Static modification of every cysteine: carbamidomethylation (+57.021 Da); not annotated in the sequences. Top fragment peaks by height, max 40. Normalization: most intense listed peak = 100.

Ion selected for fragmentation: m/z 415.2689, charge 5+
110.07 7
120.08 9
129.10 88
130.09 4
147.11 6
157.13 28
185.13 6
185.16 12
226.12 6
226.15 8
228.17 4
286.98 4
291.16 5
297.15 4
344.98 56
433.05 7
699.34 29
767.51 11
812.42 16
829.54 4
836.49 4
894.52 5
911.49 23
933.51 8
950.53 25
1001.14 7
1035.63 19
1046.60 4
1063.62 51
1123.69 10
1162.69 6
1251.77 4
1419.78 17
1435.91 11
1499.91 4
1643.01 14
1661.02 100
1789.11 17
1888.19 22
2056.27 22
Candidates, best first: {"ALVKPQAIKPKMPKGPKLK": "99%"}
Calculated mass: 2071.3068 Da; Error: +0.7 ppm
Peak labels:
110.07 7 ?
120.08 9 ?
129.10 88 y1-H2O
130.09 4 y1-NH3
147.11 6 y1
157.13 28 a2
185.13 6 b2
185.16 12 ?
226.12 6 ?
226.15 8 ?
228.17 4 ?
286.98 4 ?
291.16 5 ?
297.15 4 int(PQA)
344.98 56 ?
433.05 7 ?
699.34 29 ?
767.51 11 y7
812.42 16 ?
829.54 4 ?
836.49 4 ?
894.52 5 ?
911.49 23 ?
933.51 8 ?
950.53 25 ?
1001.14 7 y18++
1035.63 19 ?
1046.60 4 ?
1063.62 51 ?
1123.69 10 y10
1162.69 6 ?
1251.77 4 ?
1419.78 17 ?
1435.91 11 y13
1499.91 4 ?
1643.01 14 ?
1661.02 100 y15
1789.11 17 y16
1888.19 22 y17
2056.27 22 ?

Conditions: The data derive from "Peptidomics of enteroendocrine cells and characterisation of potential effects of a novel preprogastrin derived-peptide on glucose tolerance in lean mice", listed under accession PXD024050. Material from Mus musculus was analysed. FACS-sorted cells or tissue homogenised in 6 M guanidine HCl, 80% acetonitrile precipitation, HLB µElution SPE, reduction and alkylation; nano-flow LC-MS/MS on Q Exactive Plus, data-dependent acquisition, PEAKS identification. Enzyme field: none; sample not digested.